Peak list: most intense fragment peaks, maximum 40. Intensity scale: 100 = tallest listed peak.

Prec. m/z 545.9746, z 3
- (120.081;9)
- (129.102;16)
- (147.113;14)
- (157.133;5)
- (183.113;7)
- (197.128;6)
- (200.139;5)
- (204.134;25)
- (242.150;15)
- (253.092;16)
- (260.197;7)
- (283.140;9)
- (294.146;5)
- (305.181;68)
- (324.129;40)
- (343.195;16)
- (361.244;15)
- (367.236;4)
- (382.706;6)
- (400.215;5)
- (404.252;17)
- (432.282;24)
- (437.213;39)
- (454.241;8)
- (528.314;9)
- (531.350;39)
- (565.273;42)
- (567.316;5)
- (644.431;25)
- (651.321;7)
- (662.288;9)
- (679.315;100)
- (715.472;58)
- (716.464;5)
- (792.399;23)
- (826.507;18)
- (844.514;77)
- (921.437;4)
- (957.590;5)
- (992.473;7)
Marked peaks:
147.113  y1 +K
260.197  y2 +L
361.244  y3 +T
432.282  y4 +A
531.350  y5 +V
644.431  y6 +L
715.472  y7 +A
844.514  y8 +E
957.590  y9 +I
253.092  b2 +DH
324.129  b3 +A
437.213  b4 +I
565.273  b5 +Q
283.140  b5++
679.315  b6 +N
792.399  b7 +I
921.437  b8 +E
992.473  b9 +A
129.102  y1-H2O
826.507  y8-H2O
662.288  b6-NH3
651.321  a6
242.150  internal IQ
Proposed peptides:
1. DHAIQNIEALVATLK (prob. 0.99)
Mods: none
Calculated monoisotopic mass: 1634.8992 Da
Cleavages seen: 13 of 14
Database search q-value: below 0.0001
Stretches of unproven order: D1-H2

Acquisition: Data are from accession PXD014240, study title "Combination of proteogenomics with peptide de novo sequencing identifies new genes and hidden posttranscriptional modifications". The sample was taken from Sordaria macrospora. Sample conditions: strain: R19027 (wild type); genotype: wild type; genome: PRJNA391581; material: mycelium; time: 7 days; medium: BMM liquid medium; method: trypsin digestion, pH 8. Proteins were cut into peptides with trypsin.